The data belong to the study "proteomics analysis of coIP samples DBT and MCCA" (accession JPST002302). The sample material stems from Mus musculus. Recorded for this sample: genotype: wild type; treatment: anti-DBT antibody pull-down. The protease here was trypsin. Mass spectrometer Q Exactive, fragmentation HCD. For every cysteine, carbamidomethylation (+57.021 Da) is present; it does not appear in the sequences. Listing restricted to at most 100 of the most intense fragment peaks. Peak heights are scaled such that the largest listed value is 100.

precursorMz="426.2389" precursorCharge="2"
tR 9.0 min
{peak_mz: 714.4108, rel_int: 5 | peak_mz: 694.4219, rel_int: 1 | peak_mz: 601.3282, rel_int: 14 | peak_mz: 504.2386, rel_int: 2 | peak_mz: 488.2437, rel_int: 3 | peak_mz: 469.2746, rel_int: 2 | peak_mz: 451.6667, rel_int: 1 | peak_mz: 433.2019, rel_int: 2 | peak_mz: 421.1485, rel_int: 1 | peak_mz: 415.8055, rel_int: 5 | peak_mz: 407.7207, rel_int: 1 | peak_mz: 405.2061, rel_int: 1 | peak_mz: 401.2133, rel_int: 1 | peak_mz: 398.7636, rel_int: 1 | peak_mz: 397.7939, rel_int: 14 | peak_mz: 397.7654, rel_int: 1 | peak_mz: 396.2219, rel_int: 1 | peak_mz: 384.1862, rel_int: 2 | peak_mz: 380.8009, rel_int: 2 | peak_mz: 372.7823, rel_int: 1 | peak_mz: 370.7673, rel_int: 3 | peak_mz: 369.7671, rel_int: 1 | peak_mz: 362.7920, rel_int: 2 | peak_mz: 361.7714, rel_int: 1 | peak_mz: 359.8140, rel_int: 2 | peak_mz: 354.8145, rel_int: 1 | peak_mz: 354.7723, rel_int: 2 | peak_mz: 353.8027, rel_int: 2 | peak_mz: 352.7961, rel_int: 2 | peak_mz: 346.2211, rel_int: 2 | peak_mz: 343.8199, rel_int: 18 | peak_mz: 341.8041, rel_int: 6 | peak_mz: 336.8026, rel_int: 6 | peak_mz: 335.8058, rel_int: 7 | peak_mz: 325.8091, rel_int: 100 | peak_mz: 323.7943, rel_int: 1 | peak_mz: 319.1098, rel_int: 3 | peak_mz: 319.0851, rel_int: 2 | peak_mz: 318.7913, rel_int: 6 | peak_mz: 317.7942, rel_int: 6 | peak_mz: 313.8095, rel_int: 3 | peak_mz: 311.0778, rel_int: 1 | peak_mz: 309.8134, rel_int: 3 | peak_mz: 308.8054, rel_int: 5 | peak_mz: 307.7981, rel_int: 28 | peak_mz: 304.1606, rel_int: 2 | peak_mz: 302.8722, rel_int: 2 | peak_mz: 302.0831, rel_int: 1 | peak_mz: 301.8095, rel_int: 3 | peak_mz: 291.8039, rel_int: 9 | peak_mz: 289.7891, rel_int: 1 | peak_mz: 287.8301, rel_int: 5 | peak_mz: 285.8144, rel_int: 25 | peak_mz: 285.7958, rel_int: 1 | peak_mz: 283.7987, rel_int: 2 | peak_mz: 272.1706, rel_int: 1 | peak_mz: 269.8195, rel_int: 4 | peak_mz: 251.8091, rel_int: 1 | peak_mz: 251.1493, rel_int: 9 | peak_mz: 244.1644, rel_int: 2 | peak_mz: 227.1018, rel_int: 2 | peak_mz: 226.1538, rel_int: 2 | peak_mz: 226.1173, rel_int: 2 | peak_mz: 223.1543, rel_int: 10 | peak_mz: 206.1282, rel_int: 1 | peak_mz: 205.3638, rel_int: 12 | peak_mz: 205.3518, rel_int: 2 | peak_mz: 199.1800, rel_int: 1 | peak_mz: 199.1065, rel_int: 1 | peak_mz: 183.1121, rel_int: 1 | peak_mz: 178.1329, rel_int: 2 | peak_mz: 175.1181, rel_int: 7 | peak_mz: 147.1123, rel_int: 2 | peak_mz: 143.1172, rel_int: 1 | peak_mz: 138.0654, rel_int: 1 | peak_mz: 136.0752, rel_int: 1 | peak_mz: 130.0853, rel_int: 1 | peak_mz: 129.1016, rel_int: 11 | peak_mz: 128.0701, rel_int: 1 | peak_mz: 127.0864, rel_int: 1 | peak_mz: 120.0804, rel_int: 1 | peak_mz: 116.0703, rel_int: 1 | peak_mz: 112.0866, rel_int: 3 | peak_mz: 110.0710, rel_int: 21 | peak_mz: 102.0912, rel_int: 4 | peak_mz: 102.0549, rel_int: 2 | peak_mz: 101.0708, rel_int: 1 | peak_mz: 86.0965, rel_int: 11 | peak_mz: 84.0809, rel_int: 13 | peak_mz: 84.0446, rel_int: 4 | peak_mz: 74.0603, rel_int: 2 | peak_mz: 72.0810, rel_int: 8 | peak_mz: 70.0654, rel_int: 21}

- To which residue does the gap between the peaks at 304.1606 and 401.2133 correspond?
  The two peaks differ by 97.0527; this matches proline (P), residue mass 97.0528.

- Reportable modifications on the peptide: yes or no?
  No, none.

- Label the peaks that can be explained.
  Imm-P: 70.07
Imm-V: 72.08
Imm-T: 74.06
Imm-E-H2O: 84.04
Imm-L/I: 86.10
Imm-E: 102.05
Imm-H: 110.07
Imm-R-NH3: 112.09
y1: 175.12
a2: 223.15
b2: 251.15
y2: 304.16
y3-NH3: 384.19
y3: 401.21
y5: 601.33
y6: 714.41

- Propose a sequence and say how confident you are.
  HLVTPER [very likely, 95%]

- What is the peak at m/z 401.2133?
  Ion y3 is the peak at m/z 401.2133: the last 3 residues (PER), charge 1+.